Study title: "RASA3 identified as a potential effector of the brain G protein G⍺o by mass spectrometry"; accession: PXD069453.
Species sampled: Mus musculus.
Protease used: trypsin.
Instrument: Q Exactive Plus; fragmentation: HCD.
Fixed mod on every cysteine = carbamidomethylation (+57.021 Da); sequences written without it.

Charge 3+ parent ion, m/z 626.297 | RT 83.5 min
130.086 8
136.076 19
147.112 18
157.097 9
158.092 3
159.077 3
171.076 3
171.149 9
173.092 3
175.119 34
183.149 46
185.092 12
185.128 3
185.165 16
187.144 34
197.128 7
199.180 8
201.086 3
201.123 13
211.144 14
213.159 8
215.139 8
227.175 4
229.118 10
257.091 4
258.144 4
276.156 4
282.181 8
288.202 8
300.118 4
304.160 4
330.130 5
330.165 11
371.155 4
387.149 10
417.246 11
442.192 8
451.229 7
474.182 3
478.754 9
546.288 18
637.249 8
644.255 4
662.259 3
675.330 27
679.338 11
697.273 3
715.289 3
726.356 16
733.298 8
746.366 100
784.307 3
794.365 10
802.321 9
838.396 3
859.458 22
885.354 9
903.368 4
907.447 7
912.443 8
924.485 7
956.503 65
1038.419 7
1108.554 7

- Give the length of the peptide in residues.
  18 residues.

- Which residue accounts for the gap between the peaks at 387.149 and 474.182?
  Gap of 87.033 observed, consistent with residue mass 87.032 for serine (S).

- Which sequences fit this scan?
  SPSDSSTASTPIAEQ[Deamidated]IER - near certain

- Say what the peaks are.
  - a2, 157.097
- y1-NH3, 158.092
- AS internal, 159.077
- TA internal, 173.092
- y1, 175.119
- PI-CO internal, 183.149
- b2, 185.092
- IA internal, 185.128
- AE internal, 201.086
- PI internal, 211.144
- PIA internal, 282.181
- PSD internal, 300.118
- y2, 304.160
- AEQ[Deamidated] internal, 330.130
- b4, 387.149
- y3, 417.246
- b5, 474.182
- y8 2+, 478.754
- y4, 546.288
- b7-H2O, 644.255
- b7, 662.259
- y5, 675.330
- b8-H2O, 715.289
- b8, 733.298
- y6, 746.366
- b9-H2O, 802.321
- y7, 859.458
- b10-H2O, 903.368
- y8, 956.503